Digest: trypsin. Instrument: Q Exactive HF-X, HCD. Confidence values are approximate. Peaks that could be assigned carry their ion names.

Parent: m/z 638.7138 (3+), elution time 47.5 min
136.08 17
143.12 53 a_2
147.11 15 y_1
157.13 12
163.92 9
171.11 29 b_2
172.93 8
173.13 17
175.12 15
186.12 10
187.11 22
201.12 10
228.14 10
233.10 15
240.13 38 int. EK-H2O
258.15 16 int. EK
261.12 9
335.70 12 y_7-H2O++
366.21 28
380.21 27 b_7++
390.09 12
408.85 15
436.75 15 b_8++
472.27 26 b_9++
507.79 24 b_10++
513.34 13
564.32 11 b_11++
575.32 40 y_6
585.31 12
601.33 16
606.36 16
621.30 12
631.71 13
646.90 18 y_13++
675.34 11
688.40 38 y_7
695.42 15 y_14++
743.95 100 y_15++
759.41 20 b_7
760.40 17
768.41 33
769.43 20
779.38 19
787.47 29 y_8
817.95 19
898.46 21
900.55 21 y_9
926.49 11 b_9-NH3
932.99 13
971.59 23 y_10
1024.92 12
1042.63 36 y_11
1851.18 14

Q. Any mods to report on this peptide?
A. None.

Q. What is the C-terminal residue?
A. Residue: lysine (K).

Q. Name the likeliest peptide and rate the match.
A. GLEKPPHLAALVLARGGSK (confidence 0.99)